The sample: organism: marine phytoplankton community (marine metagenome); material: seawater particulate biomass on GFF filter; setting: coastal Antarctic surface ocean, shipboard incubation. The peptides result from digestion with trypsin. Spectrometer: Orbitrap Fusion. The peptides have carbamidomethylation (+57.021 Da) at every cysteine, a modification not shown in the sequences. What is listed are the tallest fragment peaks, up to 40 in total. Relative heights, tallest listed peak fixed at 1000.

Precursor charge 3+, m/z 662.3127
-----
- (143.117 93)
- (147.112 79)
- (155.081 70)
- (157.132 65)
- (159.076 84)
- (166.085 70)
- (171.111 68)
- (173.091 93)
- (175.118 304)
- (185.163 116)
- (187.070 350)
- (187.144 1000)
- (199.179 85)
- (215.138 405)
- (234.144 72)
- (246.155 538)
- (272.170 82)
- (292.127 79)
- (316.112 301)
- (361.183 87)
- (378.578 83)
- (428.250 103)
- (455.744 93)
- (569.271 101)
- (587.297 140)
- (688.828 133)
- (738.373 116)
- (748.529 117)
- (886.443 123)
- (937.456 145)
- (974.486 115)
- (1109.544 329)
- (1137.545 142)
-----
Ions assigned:
y1 +R: 175.118
y2 +A: 246.155
y3 +D: 361.183
y8: 974.486
y9 +Y: 1137.545
y9^2+: 569.271
b2 +AD: 187.070
b3 +E: 316.112
y11-NH3^2+: 688.828
a2: 159.076
int LKDA: 428.250
ID: ADELYQQYDEQLKDAR - 90%
Elemental formula: C85H129N23O32
Backbone bonds with an ion: 7 of 15
Observed mass: 1983.916 Da
Residues whose order the peaks leave open: A1-D2, L4-Q7, D9-K13